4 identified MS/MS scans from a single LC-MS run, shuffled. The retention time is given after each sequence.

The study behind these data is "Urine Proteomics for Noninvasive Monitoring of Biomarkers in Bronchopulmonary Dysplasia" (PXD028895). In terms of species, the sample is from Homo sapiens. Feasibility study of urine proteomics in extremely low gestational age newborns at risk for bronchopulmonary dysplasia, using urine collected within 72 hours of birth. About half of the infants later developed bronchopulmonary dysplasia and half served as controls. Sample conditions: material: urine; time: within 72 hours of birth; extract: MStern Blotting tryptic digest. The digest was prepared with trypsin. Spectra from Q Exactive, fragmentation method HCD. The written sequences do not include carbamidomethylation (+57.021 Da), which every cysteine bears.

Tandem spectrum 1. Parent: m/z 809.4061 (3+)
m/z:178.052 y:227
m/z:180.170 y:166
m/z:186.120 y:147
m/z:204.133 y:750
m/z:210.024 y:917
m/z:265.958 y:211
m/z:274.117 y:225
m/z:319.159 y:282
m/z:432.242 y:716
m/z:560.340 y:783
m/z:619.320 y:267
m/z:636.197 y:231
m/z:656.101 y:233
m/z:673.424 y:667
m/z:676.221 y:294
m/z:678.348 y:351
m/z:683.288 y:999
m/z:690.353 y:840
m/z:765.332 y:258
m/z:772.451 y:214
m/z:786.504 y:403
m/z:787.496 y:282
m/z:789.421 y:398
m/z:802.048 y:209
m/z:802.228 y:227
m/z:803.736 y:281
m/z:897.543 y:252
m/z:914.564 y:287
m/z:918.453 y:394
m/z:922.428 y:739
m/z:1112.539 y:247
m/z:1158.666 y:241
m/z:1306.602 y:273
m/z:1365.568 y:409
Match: (-17.03)-QLKEHAVEGDCDFQLLKLDGK [confident, 99%]
Peak assignments: {"b12²⁺": 683.288, "b6": 690.353, "y5": 560.340, "y2": 204.133, "y4": 432.242, "y6": 673.424, "b12": 1365.568, "y7": 786.504, "b7": 789.421, "b8": 918.453, "y8": 914.564, "y3": 319.159, "precursor-NH3³⁺": 803.736, "b5": 619.320, "y8-NH3": 897.543}
Elution time: 40.7 minutes

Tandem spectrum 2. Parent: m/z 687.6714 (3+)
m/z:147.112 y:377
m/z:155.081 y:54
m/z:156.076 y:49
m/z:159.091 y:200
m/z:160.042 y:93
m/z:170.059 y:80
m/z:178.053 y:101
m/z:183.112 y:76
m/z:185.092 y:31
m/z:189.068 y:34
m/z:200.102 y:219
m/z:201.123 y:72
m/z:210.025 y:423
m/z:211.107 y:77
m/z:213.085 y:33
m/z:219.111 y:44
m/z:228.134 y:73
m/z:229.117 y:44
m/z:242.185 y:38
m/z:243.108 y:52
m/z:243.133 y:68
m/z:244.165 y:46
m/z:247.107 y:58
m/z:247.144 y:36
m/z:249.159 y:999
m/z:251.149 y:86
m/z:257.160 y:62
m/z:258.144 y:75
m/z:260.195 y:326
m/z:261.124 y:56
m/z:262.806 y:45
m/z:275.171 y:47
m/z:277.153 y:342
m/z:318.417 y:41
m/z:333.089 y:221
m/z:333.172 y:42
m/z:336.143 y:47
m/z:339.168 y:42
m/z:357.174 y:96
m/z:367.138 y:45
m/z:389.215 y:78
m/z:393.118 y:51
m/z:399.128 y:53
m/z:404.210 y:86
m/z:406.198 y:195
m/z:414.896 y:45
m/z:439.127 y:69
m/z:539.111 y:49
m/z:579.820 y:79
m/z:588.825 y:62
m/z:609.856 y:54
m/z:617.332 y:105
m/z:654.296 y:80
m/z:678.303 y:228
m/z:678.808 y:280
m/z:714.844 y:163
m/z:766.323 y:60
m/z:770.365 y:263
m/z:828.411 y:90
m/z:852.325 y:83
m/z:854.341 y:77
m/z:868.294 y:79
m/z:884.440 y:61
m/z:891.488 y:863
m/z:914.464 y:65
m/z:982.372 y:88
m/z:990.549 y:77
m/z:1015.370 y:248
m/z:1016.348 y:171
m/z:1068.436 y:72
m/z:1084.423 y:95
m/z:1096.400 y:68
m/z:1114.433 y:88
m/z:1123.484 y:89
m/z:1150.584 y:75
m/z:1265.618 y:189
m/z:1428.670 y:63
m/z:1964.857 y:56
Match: YLEVQYDCVPYKVEQK [confident, 99%]
Peak assignments: {"a2": 249.159, "y7": 891.488, "y1": 147.112, "b2": 277.153, "y12-NH3²⁺": 770.365, "b3": 406.198, "y10": 1265.618, "y11²⁺": 714.844, "int EVQ": 357.174, "y13²⁺": 828.411, "y3": 404.210, "y6-NH3²⁺": 389.215, "int EV-H2O": 211.107, "y8": 990.549, "y2-NH3": 258.144, "y9": 1150.584, "int VQ": 228.134, "int EV-CO": 201.123, "int YDC": 439.127, "int LE": 243.133, "y11": 1428.670, "y2-H2O": 257.160, "int PY": 261.124, "y2": 275.171, "int EV": 229.117}
Elution time: 34.4 minutes

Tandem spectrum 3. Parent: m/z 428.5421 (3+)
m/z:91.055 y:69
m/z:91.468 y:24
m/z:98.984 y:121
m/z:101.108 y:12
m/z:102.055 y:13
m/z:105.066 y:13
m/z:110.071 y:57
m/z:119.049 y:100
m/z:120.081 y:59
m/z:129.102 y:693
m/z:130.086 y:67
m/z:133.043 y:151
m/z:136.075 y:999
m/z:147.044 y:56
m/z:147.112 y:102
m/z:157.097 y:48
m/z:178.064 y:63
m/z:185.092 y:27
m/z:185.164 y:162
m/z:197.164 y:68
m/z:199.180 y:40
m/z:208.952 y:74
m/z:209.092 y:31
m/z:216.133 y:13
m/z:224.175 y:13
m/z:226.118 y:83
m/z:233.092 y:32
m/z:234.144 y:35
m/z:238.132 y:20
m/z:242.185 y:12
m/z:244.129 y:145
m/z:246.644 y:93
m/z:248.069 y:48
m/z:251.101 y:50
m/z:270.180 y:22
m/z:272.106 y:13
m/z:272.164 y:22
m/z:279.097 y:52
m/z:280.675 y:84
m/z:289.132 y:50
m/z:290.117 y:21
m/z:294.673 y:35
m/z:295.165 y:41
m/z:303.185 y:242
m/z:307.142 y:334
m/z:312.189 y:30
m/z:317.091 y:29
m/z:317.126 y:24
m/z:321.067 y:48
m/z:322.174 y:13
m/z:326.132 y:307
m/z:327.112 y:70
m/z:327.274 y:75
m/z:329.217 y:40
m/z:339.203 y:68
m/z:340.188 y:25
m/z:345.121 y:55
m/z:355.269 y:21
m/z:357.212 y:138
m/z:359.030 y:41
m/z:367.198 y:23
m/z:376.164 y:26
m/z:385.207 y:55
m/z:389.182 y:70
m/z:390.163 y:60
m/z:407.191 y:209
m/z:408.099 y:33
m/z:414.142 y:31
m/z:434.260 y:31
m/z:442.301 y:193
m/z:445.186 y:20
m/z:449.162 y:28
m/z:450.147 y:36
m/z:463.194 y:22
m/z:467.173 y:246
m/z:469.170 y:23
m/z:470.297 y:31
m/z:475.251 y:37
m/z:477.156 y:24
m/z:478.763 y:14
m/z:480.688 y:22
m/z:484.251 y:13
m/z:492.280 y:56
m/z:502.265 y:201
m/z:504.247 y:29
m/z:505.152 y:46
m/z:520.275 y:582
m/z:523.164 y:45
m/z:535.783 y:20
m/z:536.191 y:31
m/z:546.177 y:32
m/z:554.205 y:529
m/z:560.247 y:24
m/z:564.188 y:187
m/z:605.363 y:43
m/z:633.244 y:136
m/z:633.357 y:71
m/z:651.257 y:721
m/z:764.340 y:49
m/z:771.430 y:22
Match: YDKIIPSCCK [confident, 99%]
Peak assignments: {"imm. Y": 136.075, "y5": 651.257, "y1-H2O": 129.102, "b4": 520.275, "y4": 554.205, "y2": 307.142, "y5²⁺": 326.132, "y3": 467.173, "b3": 407.191, "b4-H2O": 502.265, "imm. C(cam)": 133.043, "int DK": 244.129, "int DKI": 357.212, "y5-H2O": 633.244, "y1": 147.112, "b5": 633.357, "b3-H2O": 389.182, "int PSC-H2O": 327.112, "y1-NH3": 130.086, "b3-NH3": 390.163, "a4": 492.280, "int PSC": 345.121, "b2": 279.097, "a2": 251.101, "y2-H2O": 289.132, "y6": 764.340, "int PS-CO": 157.097, "int CC": 321.067, "int SC": 248.069, "int PSCC": 505.152, "a5": 605.363, "y3-NH3": 450.147, "int SCC": 408.099, "int DKII": 470.297, "y4-H2O": 536.191, "y3-H2O": 449.162, "int PS": 185.092, "b9-H2O²⁺": 560.247, "y5-H2O²⁺": 317.126, "y2-NH3": 290.117, "int KII": 355.269, "int DK-CO": 216.133, "imm. K": 101.108, "int KI": 242.185}
Elution time: 16.5 minutes

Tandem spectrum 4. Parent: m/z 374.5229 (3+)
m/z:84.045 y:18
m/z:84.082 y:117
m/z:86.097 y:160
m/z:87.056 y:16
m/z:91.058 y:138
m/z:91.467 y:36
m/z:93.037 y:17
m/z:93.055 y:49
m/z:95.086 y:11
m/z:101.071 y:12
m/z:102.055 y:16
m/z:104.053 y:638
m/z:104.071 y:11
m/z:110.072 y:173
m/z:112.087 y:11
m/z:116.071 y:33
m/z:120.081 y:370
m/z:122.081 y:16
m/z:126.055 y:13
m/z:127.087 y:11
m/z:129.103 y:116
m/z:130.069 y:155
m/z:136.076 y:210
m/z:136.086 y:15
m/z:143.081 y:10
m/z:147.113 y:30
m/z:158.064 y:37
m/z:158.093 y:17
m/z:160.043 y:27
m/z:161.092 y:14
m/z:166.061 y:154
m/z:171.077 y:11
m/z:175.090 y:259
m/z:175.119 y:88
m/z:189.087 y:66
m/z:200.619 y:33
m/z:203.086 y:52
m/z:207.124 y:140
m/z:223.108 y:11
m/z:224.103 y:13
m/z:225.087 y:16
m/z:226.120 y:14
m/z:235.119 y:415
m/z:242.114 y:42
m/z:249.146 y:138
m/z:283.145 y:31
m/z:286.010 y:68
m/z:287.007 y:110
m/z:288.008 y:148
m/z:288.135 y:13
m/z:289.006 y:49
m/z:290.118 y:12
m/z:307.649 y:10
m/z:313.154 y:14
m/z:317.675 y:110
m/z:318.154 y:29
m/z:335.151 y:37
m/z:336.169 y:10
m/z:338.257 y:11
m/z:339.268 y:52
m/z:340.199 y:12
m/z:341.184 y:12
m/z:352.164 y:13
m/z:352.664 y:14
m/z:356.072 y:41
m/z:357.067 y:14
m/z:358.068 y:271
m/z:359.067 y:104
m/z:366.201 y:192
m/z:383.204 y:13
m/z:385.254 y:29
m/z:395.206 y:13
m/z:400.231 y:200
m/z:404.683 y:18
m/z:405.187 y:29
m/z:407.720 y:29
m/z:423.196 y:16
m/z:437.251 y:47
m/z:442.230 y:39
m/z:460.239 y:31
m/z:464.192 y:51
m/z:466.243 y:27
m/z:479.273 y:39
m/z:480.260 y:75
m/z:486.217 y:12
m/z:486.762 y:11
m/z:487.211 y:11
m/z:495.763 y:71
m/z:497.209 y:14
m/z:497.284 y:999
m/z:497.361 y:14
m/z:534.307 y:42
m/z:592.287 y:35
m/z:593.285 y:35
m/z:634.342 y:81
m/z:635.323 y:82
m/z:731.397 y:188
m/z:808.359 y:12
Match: MASTPHPPGAR [confident, 99%]
Peak assignments: {"y5": 497.284, "imm. M": 104.053, "int PH": 235.119, "a2": 175.090, "y4": 400.231, "y7²⁺": 366.201, "y7": 731.397, "imm. H": 110.072, "int PH-CO": 207.124, "y5²⁺": 249.146, "y6²⁺": 317.675, "y1": 175.119, "y6": 634.342, "y5-NH3": 480.260, "y10²⁺": 495.763, "int ST": 189.087, "b2": 203.086, "y4²⁺": 200.619, "y9²⁺": 460.239, "int TPH-H2O": 318.154, "y8-H2O²⁺": 407.720, "y1-NH3": 158.093, "int STPH": 423.196, "int ST-CO": 161.092, "int PGA": 226.120, "b7-H2O²⁺": 352.664, "y4-NH3": 383.204, "b3": 290.118, "imm. R-NH3": 112.087, "int ST-H2O": 171.077, "int TPH": 336.169}
Elution time: 10.8 minutes